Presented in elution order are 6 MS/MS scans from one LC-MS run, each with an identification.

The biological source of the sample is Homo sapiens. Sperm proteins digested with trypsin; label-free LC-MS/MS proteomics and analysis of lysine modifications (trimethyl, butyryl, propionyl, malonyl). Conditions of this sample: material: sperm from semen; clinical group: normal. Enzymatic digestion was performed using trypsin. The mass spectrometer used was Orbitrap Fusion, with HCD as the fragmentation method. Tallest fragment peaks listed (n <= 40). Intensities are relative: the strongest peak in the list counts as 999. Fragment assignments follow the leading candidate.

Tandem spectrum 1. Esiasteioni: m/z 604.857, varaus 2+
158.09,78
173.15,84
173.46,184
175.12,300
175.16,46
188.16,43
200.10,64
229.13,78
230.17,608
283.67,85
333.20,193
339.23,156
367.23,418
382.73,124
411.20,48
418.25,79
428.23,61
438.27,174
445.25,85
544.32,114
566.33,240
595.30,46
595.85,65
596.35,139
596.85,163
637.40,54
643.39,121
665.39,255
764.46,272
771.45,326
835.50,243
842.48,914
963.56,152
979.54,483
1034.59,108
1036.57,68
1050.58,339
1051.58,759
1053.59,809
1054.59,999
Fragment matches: 175.12 y1, 445.25 y4, 544.32 y5, 643.39 y6, 771.45 y7, 842.48 y8, 367.23 b1, 438.27 b2, 566.33 b3, 665.39 b4, 333.20 b4(2+), 764.46 b5, 382.73 b5(2+), 835.50 b6, 418.25 b6(2+), 963.56 b7, 1034.59 b8, 158.09 y1-17, 229.13 y2-17, 428.23 y4-17, 339.23 a1, 637.40 a4, 595.85 precursor-18(2+), 596.35 precursor-17(2+), 200.10 internal AQ, 230.17 cleaved tag, 596.85 precursor-17(2+) 13C
Rank 1: (+229.16)-HAQVVAQAR
Conf.: 0.99
Bonds covered: 8 of 8
Neutral mass: 1207.699 Da

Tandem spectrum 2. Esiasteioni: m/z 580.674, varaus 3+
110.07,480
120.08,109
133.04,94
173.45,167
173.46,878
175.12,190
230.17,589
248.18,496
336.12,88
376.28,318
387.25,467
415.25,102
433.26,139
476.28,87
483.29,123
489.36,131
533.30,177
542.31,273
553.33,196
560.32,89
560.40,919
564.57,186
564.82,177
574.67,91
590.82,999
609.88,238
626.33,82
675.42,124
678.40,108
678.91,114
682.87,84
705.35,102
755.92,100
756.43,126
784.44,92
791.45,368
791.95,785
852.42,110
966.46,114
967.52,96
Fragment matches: 376.28 y1, 489.36 y2, 560.40 y3, 675.42 y4, 967.52 y6, 387.25 b3(2+), 533.30 b5(2+), 590.82 b6(2+), 626.33 b7(2+), 682.87 b8(2+), 574.67 precursor-18(3+), 230.17 cleaved tag
Rank 1: (+229.16)-AK(+229.16)DYEN(+0.98)AIK(+229.16)
Conf.: 0.90
Bonds covered: 5 of 8
Neutral mass: 1739.000 Da

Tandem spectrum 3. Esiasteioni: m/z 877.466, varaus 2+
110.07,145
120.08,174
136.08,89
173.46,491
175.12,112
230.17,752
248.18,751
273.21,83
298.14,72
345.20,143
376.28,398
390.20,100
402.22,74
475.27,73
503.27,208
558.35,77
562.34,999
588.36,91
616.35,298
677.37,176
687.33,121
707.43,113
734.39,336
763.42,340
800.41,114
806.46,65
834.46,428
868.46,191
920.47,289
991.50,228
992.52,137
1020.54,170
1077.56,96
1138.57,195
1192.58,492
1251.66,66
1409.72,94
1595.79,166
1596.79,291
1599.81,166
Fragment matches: 376.28 y1, 562.34 y3, 677.37 y4, 734.39 y5, 920.47 y6, 991.50 y7, 1138.57 y8, 1251.66 y9, 1409.72 y11, 345.20 b1, 402.22 b2, 503.27 b3, 616.35 b4, 763.42 b5, 834.46 b6, 1020.54 b7, 1077.56 b8, 1192.58 b9, 475.27 a3, 588.36 a4, 806.46 a6, 868.46 precursor-18(2+), 120.08 F immonium, 230.17 cleaved tag
Rank 1: (+229.16)-DGTLFAWGN(+0.98)GEK(+229.16)
Conf.: 0.99
Bonds covered: 10 of 11
Neutral mass: 1752.917 Da

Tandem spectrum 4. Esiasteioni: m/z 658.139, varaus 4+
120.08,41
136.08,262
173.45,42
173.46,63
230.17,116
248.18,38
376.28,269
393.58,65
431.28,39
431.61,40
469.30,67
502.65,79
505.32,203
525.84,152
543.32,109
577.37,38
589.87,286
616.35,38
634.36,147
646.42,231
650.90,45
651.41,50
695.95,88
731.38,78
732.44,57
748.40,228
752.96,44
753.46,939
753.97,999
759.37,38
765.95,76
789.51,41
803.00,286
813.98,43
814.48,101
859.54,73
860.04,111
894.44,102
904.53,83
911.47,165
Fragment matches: 376.28 y1, 505.32 y2, 634.36 y3, 748.40 y4, 911.47 y5, 469.30 b4(2+), 525.84 b5(2+), 589.87 b6(2+), 393.58 b6(3+), 646.42 b7(2+), 431.28 b7(3+), 695.95 b8(2+), 753.46 b9(2+), 502.65 b9(3+), 803.00 b10(2+), 859.54 b11(2+), 616.35 y3-18, 731.38 y4-17, 894.44 y5-17, 136.08 Y immonium, 230.17 cleaved tag, 431.61 b7(3+) 13C, 753.97 b9(2+) 13C, 860.04 b11(2+) 13C
Rank 1: (+229.16)-HK(+229.16)NVIQLVDVLYNEEK(+229.16) selected as M+1
Conf.: 0.99
Bonds covered: 12 of 15
Neutral mass: 2628.527 Da (M+1 peak)

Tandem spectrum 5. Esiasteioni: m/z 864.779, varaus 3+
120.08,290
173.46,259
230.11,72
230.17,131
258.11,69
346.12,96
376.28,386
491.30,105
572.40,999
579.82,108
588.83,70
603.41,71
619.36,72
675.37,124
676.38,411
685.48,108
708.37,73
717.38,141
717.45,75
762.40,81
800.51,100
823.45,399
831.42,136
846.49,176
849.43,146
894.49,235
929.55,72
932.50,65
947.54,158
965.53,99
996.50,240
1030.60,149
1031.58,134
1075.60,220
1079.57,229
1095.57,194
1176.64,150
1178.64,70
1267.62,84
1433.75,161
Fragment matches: 376.28 y1, 491.30 y2, 619.36 y3, 676.38 y4, 823.45 y5, 894.49 y6, 965.53 y7, 1079.57 y8, 1178.64 y9, 675.37 b4, 762.40 b5, 849.43 b6, 996.50 b7, 1095.57 b8, 1267.62 b10, 831.42 b6-18, 932.50 b7-64, 120.08 F immonium, 230.17 cleaved tag
Rank 1: (+229.16)-M(+15.99)NLASSFVN(+0.98)GFVNAAFGQDK(+229.16)
Conf.: 0.95
Bonds covered: 15 of 19
Neutral mass: 2591.315 Da

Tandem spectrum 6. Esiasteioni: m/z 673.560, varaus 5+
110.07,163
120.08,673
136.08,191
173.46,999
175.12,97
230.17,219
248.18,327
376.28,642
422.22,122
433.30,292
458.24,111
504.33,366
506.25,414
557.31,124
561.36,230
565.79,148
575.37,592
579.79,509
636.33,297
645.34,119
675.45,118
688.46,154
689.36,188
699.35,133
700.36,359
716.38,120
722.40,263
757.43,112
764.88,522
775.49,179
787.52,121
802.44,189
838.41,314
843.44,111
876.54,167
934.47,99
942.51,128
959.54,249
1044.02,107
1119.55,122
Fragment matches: 376.28 y1, 504.33 y2, 575.37 y3, 688.46 y4, 775.49 y5, 876.54 y6, 506.25 b7(2+), 579.79 b8(2+), 636.33 b9(2+), 700.36 b10(2+), 764.88 b11(2+), 838.41 b12(2+), 458.24 internal PAFAA, 110.07 H immonium, 120.08 F immonium, 230.17 cleaved tag
Rank 1: (+229.16)-TLEEGHDFIQEFPGSPAFAALTSIAQK(+229.16) selected as M+1
Conf.: 0.90
Bonds covered: 12 of 26
Neutral mass: 3362.764 Da (M+1 peak)